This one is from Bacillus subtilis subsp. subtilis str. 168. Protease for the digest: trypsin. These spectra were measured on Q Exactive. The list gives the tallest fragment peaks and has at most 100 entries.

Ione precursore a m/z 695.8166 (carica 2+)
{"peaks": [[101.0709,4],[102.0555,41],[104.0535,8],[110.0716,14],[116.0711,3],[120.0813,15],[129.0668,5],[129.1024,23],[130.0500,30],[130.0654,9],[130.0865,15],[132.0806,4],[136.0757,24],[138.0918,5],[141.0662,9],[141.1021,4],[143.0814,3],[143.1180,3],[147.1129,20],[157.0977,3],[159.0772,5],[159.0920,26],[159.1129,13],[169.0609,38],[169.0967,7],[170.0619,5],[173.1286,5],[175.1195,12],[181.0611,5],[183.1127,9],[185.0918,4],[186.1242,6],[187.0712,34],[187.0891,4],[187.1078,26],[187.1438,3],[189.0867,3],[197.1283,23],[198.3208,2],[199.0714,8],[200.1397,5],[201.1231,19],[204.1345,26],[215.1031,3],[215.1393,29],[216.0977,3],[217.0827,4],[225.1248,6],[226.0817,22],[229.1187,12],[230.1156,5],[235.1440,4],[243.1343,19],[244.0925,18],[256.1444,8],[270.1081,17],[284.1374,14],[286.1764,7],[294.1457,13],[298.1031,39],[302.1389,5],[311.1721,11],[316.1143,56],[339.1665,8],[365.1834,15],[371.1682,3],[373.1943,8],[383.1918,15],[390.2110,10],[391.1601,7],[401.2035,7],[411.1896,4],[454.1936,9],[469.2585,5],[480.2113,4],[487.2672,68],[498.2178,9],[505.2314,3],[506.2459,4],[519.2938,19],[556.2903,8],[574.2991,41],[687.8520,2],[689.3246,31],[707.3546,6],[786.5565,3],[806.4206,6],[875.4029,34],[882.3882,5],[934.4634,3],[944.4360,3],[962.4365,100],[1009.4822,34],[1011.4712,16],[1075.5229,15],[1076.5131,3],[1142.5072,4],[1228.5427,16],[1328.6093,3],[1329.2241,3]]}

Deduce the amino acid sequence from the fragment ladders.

The 2+ precursor at m/z 695.8166 corresponds to a neutral mass of 1389.619 Da.

Stepping through the y ions from the C-terminus, beginning from water plus a proton (19.018):
y1 147.1129: +128.0951 = K
y2 204.1345: +57.0216 = G
y3 390.2110: +186.0765 = W
y4 487.2672: +97.0562 = P
y5 574.2991: +87.0319 = S
y6 689.3246: +115.0255 = D
y7 875.4029: +186.0783 = W
y8 962.4365: +87.0336 = S
y9 1075.5229: +113.0864 = L/I
The whole peptide (MH+) lies 315.10 above the last y ion, matching a gap that could be E + W

b ions in order from the N-terminus, measured from a proton (1.007):
b ion 187.0712: +186.0639 = a gap that could be W, or A + D, or E + G
b ion 316.1143: +129.0431 = E

Putting the steps together: [186.0639]ELSWDSPWGK. This is not a full sequence. L is written for L/I.

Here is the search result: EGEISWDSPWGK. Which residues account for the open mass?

EG accounts for the 186.0639 gap (calc. 186.064).
Total: 1389.620 Da calculated, 1389.619 Da from the precursor.

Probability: 99%
What each peak is:
102.06 a1
129.10 y1-H2O
130.09 y1-NH3
147.11 y1
157.10 internal SP-CO
159.08 a2
159.09 imm W
169.06 b2-H2O
170.06 b2-H2O 13C
173.13 internal IS-CO
183.11 internal IS-H2O
185.09 internal SP
186.12 y2-H2O
187.07 b2
187.11 y2-NH3
201.12 internal IS
204.13 y2
215.14 internal EI-CO
225.12 internal EI-H2O
243.13 internal EI
256.14 internal PW-CO
284.14 internal PW
298.10 b3-H2O
316.11 b3
390.21 y3
411.19 b4-H2O
469.26 y4-H2O
487.27 y4
498.22 b5-H2O
556.29 y5-H2O
574.30 y5
689.32 y6
875.40 y7
962.44 y8
1075.52 y9